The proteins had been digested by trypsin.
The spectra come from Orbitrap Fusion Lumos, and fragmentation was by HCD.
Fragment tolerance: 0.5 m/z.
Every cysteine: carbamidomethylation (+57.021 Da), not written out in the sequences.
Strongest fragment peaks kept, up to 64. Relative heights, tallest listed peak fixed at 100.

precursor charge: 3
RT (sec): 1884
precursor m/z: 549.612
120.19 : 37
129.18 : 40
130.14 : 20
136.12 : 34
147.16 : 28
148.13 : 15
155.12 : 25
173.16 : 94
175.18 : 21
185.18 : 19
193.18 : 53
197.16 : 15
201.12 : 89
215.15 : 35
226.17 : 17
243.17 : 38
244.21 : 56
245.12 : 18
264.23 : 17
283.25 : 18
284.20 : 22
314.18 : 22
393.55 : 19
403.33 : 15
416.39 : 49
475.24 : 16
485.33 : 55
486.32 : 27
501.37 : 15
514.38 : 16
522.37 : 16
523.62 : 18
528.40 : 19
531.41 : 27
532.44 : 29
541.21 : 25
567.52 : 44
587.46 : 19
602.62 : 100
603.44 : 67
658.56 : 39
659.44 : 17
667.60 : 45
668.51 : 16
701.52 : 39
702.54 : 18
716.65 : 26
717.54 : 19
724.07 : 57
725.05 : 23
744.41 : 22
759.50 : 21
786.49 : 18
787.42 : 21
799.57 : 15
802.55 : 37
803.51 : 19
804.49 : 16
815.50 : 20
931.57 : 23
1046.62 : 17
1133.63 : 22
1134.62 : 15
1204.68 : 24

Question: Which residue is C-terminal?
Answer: Lysine [K].

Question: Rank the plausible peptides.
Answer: AELEASDETVADLRK
How sure: 99%

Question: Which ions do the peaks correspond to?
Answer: y1-H2O at 129.18 | y1 at 147.16 | a2 at 173.16 | b2 at 201.12 | b3 at 314.18 | y3 at 416.39 | b10^2 or y9^2 at 523.62 | y4 at 531.41 | y10^2 at 567.52 | y5 or y11^2 at 602.62 | y12^2 at 667.60 | y6 at 701.52 | y6 iso1 at 702.54 | y13^2 at 724.07 | y7 at 802.55 | y7 iso1 at 803.51 | y8 at 931.57 | y9 at 1046.62 | y10 at 1133.63 | y10 iso1 at 1134.62 | y11 at 1204.68

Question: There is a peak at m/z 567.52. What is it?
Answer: Identity of m/z 567.52: y10^2 - the last 10 residues (SDETVADLRK), charge 2+.

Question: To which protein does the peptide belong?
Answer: Uncharacterized protein (A0A913WWE5), residues 882 to 896.

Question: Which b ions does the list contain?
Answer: b2 and b3.